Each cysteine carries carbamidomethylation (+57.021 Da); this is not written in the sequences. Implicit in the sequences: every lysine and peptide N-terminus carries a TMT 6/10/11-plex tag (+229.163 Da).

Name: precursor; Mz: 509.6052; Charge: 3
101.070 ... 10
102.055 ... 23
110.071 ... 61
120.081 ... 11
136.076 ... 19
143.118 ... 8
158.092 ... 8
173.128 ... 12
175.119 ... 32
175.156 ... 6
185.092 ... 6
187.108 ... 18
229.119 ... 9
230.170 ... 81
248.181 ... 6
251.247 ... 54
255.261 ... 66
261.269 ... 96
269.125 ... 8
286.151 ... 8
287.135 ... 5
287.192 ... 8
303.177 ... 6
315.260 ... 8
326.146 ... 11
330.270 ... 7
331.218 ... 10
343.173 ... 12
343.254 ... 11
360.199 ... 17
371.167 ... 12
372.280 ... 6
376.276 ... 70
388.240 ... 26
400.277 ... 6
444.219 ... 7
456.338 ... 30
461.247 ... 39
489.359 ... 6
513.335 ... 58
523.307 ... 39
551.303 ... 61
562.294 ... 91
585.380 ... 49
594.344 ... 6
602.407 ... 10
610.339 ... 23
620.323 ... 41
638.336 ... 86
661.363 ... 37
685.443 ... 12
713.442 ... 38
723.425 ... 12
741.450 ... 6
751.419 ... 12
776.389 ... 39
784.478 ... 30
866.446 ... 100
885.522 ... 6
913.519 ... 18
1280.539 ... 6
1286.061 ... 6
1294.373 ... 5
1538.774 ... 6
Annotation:
175.119 y(1) +R
303.177 y(2) +Q
360.199 y(3) +G
461.247 y(4) +T
562.294 y(5) +T
661.363 y(6) +V
776.389 y(7) +D
331.218 b(1) +T
388.240 b(2) +G
551.303 b(3) +Y
638.336 b(4) +S
751.419 b(5) +L
866.446 b(6) +D
158.092 y(1)-NH3
286.151 y(2)-NH3
343.173 y(3)-NH3
444.219 y(4)-NH3
620.323 b(4)-H2O
523.307 a(3)
610.339 a(4)
723.425 a(5)
229.119 int LD
269.125 int TGQ-H2O
287.135 int TGQ
101.070 imm. Q
136.076 imm. Y
230.170 tag ion
Peptide: TGYSLDVTTGQR 99%
Modifications: only the fixed ones | Molecular formula: C62[13C]4H108N17[15N]O23 | Species: Mytilus galloprovincialis | Neutral mass: 1525.794 Da

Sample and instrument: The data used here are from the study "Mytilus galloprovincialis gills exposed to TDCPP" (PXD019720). The origin of the sample is Mytilus galloprovincialis. Sample details: run type: fraction series; material: gills; mixed conditions: control, solvent control (acetone) and TDCPP 10 µg/L at 7 and 28 days; extract: high pH reversed-phase peptide fraction; fraction: fraction 4. The digesting enzyme was trypsin. The data come from LTQ Orbitrap Elite.